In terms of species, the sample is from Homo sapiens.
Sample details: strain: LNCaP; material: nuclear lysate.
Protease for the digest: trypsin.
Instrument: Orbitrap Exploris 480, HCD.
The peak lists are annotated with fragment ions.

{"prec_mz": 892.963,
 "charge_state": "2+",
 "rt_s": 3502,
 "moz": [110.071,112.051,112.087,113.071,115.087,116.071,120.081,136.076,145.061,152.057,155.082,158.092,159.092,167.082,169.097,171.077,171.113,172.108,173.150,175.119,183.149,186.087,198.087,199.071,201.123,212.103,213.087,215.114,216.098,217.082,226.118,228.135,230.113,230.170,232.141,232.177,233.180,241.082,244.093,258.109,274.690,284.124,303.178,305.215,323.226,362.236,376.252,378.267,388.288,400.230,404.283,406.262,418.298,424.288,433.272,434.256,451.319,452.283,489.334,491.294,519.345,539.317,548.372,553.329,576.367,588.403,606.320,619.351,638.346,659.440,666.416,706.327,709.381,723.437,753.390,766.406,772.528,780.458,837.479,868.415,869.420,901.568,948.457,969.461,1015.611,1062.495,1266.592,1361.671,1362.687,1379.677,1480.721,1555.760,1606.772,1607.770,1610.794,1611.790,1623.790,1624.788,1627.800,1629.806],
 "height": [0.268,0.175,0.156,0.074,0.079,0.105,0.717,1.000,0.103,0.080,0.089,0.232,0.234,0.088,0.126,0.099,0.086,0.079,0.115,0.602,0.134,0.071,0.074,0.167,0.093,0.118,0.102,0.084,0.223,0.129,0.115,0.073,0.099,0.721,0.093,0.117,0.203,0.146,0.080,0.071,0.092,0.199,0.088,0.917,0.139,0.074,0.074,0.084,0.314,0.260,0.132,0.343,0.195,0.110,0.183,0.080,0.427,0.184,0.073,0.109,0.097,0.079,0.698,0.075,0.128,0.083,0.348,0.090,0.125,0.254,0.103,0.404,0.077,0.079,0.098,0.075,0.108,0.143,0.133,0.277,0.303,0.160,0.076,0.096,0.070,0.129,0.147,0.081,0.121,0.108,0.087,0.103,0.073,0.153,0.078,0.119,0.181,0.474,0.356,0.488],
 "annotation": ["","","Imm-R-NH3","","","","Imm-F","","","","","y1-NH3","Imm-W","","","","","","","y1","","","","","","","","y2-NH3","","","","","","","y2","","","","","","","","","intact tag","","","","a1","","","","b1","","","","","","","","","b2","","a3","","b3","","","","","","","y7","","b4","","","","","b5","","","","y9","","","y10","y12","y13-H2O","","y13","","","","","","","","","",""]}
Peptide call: [TMTpro]-TLGFNLESGWGSGR (0.99)
PTMs: a TMTpro tag on the N-terminus
Calculated monoisotopic mass: 1783.9178 Da
Cleavages seen: 8 of 13
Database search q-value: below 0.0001
Protein: Helicase-like transcription factor (HLTF, Q14527)
Taxon: Homo sapiens
Observed mass: 1783.911 Da
Order not fixed by the main ion series: L6-E7, S8-S12